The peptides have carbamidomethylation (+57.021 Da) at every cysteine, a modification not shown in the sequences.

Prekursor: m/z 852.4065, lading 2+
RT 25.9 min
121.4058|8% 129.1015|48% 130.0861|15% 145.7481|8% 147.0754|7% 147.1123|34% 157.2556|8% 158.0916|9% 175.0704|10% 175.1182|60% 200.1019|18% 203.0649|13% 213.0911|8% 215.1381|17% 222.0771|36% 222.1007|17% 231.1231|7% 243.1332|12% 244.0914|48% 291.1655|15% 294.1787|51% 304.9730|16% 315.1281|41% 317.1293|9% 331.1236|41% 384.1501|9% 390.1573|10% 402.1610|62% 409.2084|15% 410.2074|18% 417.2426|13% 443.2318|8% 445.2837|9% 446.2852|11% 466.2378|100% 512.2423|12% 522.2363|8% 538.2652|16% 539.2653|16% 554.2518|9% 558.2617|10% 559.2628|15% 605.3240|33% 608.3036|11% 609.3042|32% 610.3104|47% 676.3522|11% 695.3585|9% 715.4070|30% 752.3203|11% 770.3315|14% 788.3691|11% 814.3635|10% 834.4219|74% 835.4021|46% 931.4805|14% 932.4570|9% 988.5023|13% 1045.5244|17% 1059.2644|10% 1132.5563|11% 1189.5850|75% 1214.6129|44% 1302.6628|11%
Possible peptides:
1. SDQALGSGGPSAASTGNVK | firm, 99%
Formula: C68H114N22O29 | Calculated mass: 1702.8122 Da | Bonds covered: 13 of 18 | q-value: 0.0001 | Source protein: Regulatory factor X-associated protein (Rfxap, Q8VCG9) | Organism: Mus musculus | Observed mass: 1702.798 Da
Fragment annotation:
y1-H2O	129.1015
y1-NH3	130.0861
y1	147.1123
a2	175.0704
internal QA	200.1019
b2	203.0649
internal DQ	244.0914
internal DQA	315.1281
b3	331.1236
b4-H2O	384.1501
b4	402.1610
y9-NH3++	409.2084
y4	417.2426
b6-H2O	554.2518
y13-NH3++	558.2617
y6	605.3240
y7	676.3522
y9	834.4219
y10	931.4805
y11	988.5023
y12	1045.5244
y13	1132.5563
y14	1189.5850
y15	1302.6628

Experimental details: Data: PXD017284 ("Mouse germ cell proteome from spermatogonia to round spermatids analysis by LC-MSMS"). In terms of species, the sample is from Mus musculus. Conditions of this sample: material: male germ cells; fraction: fraction 1. Protein cleavage by trypsin. Fragmentation by HCD; spectra measured on Q Exactive HF.